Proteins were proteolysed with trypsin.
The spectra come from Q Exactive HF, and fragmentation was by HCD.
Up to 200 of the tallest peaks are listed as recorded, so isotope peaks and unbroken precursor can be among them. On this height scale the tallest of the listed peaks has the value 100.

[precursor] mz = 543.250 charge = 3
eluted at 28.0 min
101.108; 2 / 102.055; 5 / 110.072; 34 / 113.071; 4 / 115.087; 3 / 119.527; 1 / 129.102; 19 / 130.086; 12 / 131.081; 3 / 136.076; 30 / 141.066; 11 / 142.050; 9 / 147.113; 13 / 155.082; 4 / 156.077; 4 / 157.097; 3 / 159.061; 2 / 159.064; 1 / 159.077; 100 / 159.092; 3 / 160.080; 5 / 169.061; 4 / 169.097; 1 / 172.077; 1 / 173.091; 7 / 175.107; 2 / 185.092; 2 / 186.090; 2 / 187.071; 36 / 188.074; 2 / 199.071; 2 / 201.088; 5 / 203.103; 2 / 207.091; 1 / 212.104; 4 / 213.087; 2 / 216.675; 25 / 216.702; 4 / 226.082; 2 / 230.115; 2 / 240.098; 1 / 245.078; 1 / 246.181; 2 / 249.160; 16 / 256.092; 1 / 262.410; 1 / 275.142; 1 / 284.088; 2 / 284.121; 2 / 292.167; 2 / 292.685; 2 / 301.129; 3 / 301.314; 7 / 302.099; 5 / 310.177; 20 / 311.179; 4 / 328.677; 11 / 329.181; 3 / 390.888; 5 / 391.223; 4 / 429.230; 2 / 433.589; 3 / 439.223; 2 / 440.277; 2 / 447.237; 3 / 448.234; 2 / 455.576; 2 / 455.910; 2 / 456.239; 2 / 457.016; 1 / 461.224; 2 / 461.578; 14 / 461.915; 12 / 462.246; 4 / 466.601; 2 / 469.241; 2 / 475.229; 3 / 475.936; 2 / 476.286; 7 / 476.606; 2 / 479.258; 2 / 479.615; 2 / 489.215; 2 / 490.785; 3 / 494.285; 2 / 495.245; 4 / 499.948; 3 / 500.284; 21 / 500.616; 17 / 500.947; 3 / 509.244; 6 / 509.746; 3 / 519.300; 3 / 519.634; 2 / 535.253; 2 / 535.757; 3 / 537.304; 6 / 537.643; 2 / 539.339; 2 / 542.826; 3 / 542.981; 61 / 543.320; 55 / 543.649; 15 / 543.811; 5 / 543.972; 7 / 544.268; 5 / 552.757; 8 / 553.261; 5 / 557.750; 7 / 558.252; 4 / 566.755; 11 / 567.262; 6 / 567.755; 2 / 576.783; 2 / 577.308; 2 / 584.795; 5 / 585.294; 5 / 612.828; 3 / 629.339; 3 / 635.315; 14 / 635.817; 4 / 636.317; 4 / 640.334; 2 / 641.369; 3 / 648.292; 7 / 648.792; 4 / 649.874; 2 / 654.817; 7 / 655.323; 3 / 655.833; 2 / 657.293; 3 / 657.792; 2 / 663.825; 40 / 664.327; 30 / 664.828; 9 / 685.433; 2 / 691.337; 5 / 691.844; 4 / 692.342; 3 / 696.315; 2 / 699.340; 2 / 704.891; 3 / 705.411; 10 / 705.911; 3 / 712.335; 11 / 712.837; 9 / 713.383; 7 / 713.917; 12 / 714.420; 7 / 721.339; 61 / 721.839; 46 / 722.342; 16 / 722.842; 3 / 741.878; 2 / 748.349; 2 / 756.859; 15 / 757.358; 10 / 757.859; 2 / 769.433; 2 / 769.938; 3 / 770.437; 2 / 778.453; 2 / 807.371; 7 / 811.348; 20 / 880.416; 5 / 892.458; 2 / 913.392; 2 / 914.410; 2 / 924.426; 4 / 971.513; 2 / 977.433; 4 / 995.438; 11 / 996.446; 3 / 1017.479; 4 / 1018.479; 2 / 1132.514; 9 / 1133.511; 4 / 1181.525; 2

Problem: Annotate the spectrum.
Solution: 147.11 (y1), 310.18 (y2), 447.24 (y3), 635.32 (y5), 535.25 (y8++), 584.80 (y9++), 663.83 (y11++), 721.34 (y12++), 756.86 (y13++), 187.07 (b2), 302.10 (b3), 129.10 (y1-H2O), 130.09 (y1-NH3), 292.17 (y2-H2O), 654.82 (y11-H2O++), 712.34 (y12-H2O++), 748.35 (y13-NH3++), 169.06 (b2-H2O), 284.09 (b3-H2O), 159.08 (a2), 301.13 (HY internal), 101.11 (imm K), 110.07 (imm H), 136.08 (imm Y), 160.08 (a2 iso1), 188.07 (b2 iso1), 311.18 (y2 iso1), 585.29 (y9++ iso1), 636.32 (y5 iso1), 655.32 (y11-H2O++ iso1), 664.33 (y11++ iso1), 664.83 (y11++ iso2), 712.84 (y12-H2O++ iso1), 721.84 (y12++ iso1), 722.34 (y12++ iso2), 722.84 (y12++ iso3), 757.36 (y13++ iso1), 757.86 (y13++ iso2)

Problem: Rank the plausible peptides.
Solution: N[Deamidated]ADGTVRYDSTHYK (firm)